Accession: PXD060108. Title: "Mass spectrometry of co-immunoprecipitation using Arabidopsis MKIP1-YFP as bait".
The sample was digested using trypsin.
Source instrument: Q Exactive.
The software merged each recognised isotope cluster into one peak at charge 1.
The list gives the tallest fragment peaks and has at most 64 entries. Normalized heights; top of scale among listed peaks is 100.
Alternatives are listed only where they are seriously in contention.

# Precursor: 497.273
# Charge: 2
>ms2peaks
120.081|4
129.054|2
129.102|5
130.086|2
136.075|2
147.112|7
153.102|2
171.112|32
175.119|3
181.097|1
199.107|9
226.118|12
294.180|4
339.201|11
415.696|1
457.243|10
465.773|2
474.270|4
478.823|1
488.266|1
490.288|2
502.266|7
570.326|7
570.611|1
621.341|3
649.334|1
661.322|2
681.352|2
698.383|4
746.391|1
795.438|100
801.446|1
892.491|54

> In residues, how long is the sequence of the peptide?
It contains 8 residues.

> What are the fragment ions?
147.112 y1; 294.180 y2; 457.243 y3; 570.326 y4; 698.383 y5; 795.438 y6; 892.491 y7; 199.107 b2; 129.102 y1-H2O; 130.086 y1-NH3; 181.097 b2-H2O; 171.112 a2; 488.266 prec-H2O++; 226.118 internal PQ; 339.201 internal PQI; 502.266 internal PQIY; 649.334 internal PQIYF; 746.391 internal PPQIYF; 120.081 imm(F); 136.075 imm(Y)

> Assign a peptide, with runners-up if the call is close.
TPPQIYFK
Assignment confidence: almost certain, 99%

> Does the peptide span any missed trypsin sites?
There are none.